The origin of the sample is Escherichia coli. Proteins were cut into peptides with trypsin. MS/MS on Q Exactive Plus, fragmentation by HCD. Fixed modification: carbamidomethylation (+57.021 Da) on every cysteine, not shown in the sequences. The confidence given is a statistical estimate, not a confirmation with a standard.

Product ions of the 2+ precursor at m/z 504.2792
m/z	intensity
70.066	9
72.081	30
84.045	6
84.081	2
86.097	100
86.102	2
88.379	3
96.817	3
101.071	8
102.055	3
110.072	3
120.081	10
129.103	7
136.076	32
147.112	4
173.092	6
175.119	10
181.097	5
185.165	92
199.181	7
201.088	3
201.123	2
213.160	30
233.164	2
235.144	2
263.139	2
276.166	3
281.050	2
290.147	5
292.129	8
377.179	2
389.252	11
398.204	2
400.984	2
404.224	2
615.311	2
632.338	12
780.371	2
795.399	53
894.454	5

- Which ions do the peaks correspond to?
  86.10,imm(L/I)
185.17,a2
795.40,y6
136.08,imm(Y)
213.16,b2
72.08,imm(V)
632.34,y5
389.25,y3
175.12,y1
292.13,YQ internal
101.07,imm(Q)
84.05,imm(Q-17)
276.17,y2
398.20,y6^2
235.14,VY-28 internal
615.31,y5-17
263.14,VY internal

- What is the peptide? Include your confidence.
  IVYQDLTR, probability 0.99

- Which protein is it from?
  2,3-bisphosphoglycerate-independent phosphoglycerate mutase (gpmI, Q8XDE9), residues 76 to 83.

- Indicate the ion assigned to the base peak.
  The identity of the m/z 86.097 peak is imm(L/I): the immonium ion of leucine or isoleucine.

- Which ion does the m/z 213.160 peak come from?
  m/z 213.160, ion b2, the first 2 residues (IV), charge 1+.